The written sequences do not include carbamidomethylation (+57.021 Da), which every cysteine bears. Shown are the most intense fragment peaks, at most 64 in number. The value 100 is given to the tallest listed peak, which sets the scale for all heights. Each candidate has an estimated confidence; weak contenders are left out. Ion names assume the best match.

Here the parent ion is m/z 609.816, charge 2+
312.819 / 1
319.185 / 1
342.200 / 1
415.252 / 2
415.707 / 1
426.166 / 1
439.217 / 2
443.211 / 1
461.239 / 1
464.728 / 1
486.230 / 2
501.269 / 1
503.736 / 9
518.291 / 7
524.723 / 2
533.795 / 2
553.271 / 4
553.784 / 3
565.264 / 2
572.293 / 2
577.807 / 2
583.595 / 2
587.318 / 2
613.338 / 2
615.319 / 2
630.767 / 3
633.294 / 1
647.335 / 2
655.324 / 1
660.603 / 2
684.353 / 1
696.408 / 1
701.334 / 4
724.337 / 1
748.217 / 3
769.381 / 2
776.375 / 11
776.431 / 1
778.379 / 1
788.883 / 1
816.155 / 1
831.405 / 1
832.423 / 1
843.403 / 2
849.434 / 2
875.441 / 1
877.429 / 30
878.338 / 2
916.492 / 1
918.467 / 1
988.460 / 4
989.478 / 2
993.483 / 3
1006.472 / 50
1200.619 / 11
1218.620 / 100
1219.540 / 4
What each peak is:
y3 +EK(+86.04)R: 518.291
y4 +E: 647.335
y5 +E: 776.375
y6 +T: 877.429
y6++: 439.217
y7 +E: 1006.472
y7++: 503.736
y8++ +V: 553.271
b3 +LVE: 342.200
b5 +TE: 572.293
b6 +E: 701.334
y3-NH3: 501.269
y7-H2O: 988.460
parent: 1218.620
Sequences that fit:
1) LVETEEEK(+86.04)R | 65%
Observed mass: 1217.617 Da

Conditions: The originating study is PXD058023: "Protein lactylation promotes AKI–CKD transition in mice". Sample origin: Mus musculus. Conditions of this sample: material: kidney. enzyme=trypsin. What were the spectra measured on? timsTOF Pro. Multiply charged fragments may be listed at their singly charged m/z, since the data were charge-deconvoluted.